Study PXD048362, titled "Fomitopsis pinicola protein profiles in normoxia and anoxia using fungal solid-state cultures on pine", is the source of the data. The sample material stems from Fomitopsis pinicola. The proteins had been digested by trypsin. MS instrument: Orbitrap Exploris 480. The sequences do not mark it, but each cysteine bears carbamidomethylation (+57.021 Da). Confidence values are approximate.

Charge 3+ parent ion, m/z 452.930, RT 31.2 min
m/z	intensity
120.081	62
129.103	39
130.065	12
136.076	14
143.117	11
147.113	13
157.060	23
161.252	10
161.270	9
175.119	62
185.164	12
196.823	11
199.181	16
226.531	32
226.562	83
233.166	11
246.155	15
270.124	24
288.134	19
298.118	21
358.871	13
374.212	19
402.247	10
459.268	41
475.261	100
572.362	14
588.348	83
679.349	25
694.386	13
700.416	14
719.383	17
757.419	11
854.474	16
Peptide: FIKNPGGALGQVR, 0.99
Calculated mass: 1355.7674 Da
Bonds covered: 7 of 12
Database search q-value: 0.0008
Protein match: Cytochrome P450 oxidoreductase OrdA-like protein (FOMPIDRAFT_152196, S8E679)
Neutral mass: 1355.768 Da
Annotated peaks: 175.119 is y1 | 402.247 is y3 | 459.268 is y4 | 572.362 is y5 | 700.416 is y7 | 757.419 is y8 | 854.474 is y9 | 233.166 is a2 | 120.081 is immonium F